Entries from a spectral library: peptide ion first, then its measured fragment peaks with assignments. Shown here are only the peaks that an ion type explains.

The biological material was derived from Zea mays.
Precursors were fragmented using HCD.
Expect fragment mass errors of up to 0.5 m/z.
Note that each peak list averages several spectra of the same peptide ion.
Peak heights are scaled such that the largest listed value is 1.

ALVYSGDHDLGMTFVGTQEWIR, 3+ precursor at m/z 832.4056
```text
[136.02]=0.13 (immonium Y)
[159.14]=0.05 (immonium W)
[175.14]=0.16 (y1)
[185.17]=0.19 (b2)
[284.32]=0.09 (b3)
[288.26]=0.08 (y2)
[474.36]=0.12 (y3)
[603.46]=0.14 (y4)
[675.39]=0.05 (y11-H2O++)
[731.52]=0.14 (y5)
[732.54]=0.05 (y5 isotope)
[871.56]=0.13 (y7-H2O)
[872.59]=0.09 (y7-H2O isotope)
[889.55]=1.00 (y7)
[890.53]=0.36 (y7 isotope)
[958.54]=0.10 (b9)
[970.60]=0.07 (y8-H2O)
[988.60]=0.39 (y8)
[989.58]=0.16 (y8 isotope)
[1071.60]=0.09 (b10)
[1072.57]=0.06 (b10 isotope)
[1128.62]=0.20 (b11)
[1129.64]=0.08 (b11 isotope)
[1135.67]=0.18 (y9)
[1136.64]=0.07 (y9 isotope)
[1156.41]=0.06 (y20++)
[1236.75]=0.08 (y10)
[1237.67]=0.05 (y10 isotope)
[1259.69]=0.12 (b12)
[1260.69]=0.06 (b12 isotope)
[1342.72]=0.20 (b13-H2O)
[1343.71]=0.10 (b13-H2O isotope)
[1360.73]=0.09 (b13)
[1361.72]=0.05 (b13 isotope)
[1507.80]=0.05 (b14)
```
Estimated confidence: confident

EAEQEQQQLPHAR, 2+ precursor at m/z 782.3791
```text
[173.09]=0.03 (a2)
[175.14]=0.08 (y1)
[183.08]=0.04 (b2-H2O)
[201.10]=0.05 (b2)
[246.23]=0.09 (y2)
[312.23]=0.05 (b3-H2O)
[330.17]=0.03 (b3)
[383.30]=0.05 (y3)
[440.25]=0.05 (b4-H2O)
[458.27]=0.03 (b4)
[462.40]=0.03 (y4-H2O)
[463.33]=0.05 (y4-NH3)
[480.32]=1.00 (y4)
[481.33]=0.18 (y4 isotope)
[569.24]=0.07 (b5-H2O)
[587.31]=0.04 (b5)
[593.50]=0.19 (y5)
[594.51]=0.04 (y5 isotope)
[697.39]=0.03 (b6-H2O)
[704.53]=0.03 (y6-NH3)
[721.53]=0.15 (y6)
[722.53]=0.05 (y6 isotope)
[825.43]=0.03 (b7-H2O)
[843.57]=0.03 (b7)
[849.58]=0.18 (y7)
[850.57]=0.06 (y7 isotope)
[960.59]=0.06 (y8-NH3)
[971.52]=0.03 (b8)
[977.61]=0.20 (y8)
[978.65]=0.07 (y8 isotope)
[1084.61]=0.03 (b9)
[1089.66]=0.04 (y9-NH3)
[1106.65]=0.17 (y9)
[1107.64]=0.08 (y9 isotope)
[1217.75]=0.02 (y10-NH3)
[1234.80]=0.05 (y10)
```
Estimated confidence: confident